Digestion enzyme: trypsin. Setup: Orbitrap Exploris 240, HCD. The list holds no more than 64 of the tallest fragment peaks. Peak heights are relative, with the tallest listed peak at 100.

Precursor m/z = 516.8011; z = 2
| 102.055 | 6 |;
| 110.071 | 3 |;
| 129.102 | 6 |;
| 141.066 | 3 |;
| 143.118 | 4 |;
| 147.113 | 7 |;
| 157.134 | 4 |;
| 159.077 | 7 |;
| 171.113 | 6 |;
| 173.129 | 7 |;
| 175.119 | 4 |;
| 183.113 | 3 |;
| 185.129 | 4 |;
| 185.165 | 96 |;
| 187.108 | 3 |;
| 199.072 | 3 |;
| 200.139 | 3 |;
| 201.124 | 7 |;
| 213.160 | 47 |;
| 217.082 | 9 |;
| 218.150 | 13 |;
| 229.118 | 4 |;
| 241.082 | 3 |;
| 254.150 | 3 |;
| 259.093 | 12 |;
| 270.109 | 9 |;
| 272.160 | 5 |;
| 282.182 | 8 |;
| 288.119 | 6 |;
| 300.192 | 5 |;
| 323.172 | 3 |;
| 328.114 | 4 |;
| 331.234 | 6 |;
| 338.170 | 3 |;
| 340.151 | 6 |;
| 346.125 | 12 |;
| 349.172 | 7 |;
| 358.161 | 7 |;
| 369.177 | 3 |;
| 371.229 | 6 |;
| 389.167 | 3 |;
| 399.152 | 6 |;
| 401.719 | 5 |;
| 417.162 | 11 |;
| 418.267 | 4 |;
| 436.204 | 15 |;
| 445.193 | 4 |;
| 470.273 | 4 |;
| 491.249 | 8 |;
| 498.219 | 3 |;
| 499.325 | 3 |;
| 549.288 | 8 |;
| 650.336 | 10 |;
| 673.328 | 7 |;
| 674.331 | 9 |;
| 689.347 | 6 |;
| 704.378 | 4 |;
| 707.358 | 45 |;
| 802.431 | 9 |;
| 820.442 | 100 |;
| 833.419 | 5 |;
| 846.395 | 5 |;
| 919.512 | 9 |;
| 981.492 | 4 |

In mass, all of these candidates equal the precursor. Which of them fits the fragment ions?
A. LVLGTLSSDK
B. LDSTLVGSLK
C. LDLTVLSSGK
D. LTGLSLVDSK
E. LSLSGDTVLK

A, LVLGTLSSDK. How many b and y ions match? 9 for A, 3 for B, 3 for C, 4 for D and 4 for E.

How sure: 0.99
Marked peaks:
147.11: y1+
349.17: y3+
436.20: y4+
549.29: y5+
650.34: y6+
707.36: y7+
820.44: y8+
919.51: y9+
213.16: b2+
129.10: y1-H2O+
689.35: y7-H2O+
802.43: y8-H2O+
401.72: y8-H2O++
185.17: a2+
141.07: int GT-H2O
143.12: int LG-CO
159.08: int GT
171.11: int LG
173.13: int LS-CO
183.11: int LS-H2O
201.12: int LS
254.15: int LGT-H2O
272.16: int LGT
371.23: int VLGT